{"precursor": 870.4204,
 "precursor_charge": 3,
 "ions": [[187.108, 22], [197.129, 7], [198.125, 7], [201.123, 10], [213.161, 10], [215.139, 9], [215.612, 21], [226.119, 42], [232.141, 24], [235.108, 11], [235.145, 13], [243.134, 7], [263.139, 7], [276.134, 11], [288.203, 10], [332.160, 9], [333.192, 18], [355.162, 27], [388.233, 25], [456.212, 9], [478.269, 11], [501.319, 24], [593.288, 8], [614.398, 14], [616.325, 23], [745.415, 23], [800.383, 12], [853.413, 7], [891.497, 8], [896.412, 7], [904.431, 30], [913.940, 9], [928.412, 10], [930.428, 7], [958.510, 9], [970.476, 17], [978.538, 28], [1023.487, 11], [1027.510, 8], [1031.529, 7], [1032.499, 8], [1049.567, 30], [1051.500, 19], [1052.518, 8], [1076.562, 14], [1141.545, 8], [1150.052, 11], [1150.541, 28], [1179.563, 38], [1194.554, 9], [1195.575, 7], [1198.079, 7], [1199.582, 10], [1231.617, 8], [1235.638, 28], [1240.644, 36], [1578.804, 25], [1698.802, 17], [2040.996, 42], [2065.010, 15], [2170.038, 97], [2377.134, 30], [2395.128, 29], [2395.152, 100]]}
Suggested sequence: DVPQETLQVDEDERPELPWWK (0.99)
PTMs: none; Share of listed intensity explained: 37%; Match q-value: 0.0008; Measured neutral mass: 2608.239 Da
Interpreted peaks:
a2	187.108
y2	333.192
int(PQE)	355.162
y4	616.325
y14^2	913.940
y15^2	970.476
y19^2	1198.079
y9	1240.644
y13	1698.802
y16	2040.996
y17	2170.038
y19-18	2377.134
y19	2395.152

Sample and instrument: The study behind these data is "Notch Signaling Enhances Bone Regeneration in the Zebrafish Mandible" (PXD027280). Sample species: Danio rerio. Recorded for this sample: material: regenerating mandible tissue. Digestion of the proteins employed trypsin. The experiment used Q Exactive HF as its mass spectrometer. Fragment peaks have been charge-reduced to 1+ wherever their charge could be determined.